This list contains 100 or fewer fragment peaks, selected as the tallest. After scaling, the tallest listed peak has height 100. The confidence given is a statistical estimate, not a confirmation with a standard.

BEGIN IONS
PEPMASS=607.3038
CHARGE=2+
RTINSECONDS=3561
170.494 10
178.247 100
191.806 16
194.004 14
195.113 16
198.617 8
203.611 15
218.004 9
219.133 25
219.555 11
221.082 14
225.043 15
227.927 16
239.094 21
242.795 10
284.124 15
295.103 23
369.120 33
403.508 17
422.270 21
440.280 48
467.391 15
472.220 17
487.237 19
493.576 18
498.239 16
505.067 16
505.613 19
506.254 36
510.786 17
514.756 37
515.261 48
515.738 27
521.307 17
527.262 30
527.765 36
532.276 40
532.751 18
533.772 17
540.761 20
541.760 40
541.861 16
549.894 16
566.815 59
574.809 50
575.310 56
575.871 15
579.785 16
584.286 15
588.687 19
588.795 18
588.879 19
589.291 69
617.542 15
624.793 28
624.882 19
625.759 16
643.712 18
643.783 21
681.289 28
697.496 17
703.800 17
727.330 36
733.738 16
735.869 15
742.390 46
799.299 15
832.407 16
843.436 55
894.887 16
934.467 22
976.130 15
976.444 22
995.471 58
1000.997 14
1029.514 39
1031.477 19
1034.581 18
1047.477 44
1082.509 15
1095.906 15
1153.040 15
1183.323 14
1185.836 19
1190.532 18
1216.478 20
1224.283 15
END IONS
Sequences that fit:
1. SPWTGRFYSL (prob. 99%)
Modifications: none; Formula: C58H80N14O15; Theoretical neutral mass: 1212.5928 Da; Explained intensity: 20%; From protein: Dolichyl-diphosphooligosaccharide--protein glycosyltransferase subunit STT3A (STT3A, P46977); Protein positions: 324-333; Order not shown by the fragments: S1-P2, G5-F7
Fragment matches: 219.133 y2 | 472.220 b4 | 498.239 b8 2+ | 506.254 y8-H2O 2+ | 515.261 y8 2+ | 532.751 b9-H2O 2+ | 541.760 b9 2+ | 742.390 y6 | 832.407 b7 | 843.436 y7 | 995.471 b8 | 1029.514 y8 | 1082.509 b9

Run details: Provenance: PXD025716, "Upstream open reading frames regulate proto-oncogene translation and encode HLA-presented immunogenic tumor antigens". The sample was prepared from Homo sapiens. Conditions of this sample: material: CD34-enriched hematopoietic progenitor cells from mobilized blood; clinical group: benign (no hematological malignancy); extract: HLA class I peptides (W6/32 immunoaffinity); method: nano-LC-MS/MS, Orbitrap Fusion Lumos, CID, positive. Enzyme field: none; sample not digested. The experiment used CID for fragmentation.